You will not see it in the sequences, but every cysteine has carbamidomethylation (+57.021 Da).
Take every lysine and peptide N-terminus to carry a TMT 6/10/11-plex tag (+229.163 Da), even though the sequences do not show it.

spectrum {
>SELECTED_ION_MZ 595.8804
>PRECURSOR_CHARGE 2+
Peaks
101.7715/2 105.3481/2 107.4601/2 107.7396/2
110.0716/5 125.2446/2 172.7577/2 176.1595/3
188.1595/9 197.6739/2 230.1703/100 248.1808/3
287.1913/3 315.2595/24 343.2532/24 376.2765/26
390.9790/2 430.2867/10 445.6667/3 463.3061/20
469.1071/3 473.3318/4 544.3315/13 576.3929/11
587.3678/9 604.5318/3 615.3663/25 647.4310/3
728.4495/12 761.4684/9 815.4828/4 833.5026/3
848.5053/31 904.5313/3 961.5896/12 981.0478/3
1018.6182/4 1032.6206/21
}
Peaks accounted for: 376.28 y1, 463.31 y2, 576.39 y3, 647.43 y4, 761.47 y5, 848.51 y6, 343.25 b1, 430.29 b2, 544.33 b3, 615.37 b4, 728.45 b5, 815.48 b6, 315.26 a1, 587.37 p-17(2+), 230.17 intact tag
Plausible peptides:
1. LSNALSK: 99%
Formula: C47[13C]8H97N11[15N]2O15
Calculated mass: 1189.7436 Da
Precursor mass error: +2.2 ppm
Order not fixed by the main ion series: none

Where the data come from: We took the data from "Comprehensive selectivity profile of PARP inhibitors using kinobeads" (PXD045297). Source species: Homo sapiens. The enzyme used for digestion was trypsin.